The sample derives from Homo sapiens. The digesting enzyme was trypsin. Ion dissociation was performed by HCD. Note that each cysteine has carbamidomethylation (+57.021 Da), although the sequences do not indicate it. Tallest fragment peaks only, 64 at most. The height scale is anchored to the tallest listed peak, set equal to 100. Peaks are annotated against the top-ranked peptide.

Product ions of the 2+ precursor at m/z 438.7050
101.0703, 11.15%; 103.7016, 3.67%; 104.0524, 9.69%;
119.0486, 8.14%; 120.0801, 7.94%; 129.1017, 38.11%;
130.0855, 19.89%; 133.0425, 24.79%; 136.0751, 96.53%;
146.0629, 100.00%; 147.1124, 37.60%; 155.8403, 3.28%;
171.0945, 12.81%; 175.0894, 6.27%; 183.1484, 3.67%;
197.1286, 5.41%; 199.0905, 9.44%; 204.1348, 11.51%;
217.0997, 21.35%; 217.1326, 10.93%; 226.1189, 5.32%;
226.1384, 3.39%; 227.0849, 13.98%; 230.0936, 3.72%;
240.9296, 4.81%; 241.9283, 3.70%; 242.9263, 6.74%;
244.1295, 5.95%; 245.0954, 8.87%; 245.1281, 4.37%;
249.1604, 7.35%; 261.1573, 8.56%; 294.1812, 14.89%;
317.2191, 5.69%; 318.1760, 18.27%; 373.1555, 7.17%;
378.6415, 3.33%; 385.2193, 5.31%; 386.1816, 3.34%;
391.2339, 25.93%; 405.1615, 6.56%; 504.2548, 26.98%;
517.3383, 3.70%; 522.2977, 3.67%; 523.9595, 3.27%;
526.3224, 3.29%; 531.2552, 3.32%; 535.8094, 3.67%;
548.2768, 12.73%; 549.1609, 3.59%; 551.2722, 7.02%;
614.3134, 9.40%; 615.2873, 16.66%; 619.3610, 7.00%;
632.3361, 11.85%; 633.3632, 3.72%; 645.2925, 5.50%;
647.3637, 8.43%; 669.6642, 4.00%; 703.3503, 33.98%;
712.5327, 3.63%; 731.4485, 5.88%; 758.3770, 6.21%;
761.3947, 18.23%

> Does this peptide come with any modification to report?
Affirmative: acetylation on the N-terminus.

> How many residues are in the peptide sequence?
Its length is 7 residues.

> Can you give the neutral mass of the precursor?
(m/z − 1.00728) × 2 = 875.395 Da.

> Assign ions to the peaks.
146.0629 a1; 129.1017 y1-H2O; 147.1124 y1; 703.3503 y6; 504.2548 y4; 217.0997 a2; 130.0855 y1-NH3; 318.1760 y3; 615.2873 y5-NH3; 227.0849 b2-H2O; 101.0703 immonium Q; 104.0524 immonium M; 245.0954 b2; 261.1573 y2; 373.1555 b3; 244.1295 y2-NH3; 386.1816 internal AQW

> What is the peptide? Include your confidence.
* (ac)-MAQWGNK (confidence 99%)

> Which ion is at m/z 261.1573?
m/z 261.1573 = y2; the last 2 residues (NK), charge 1+.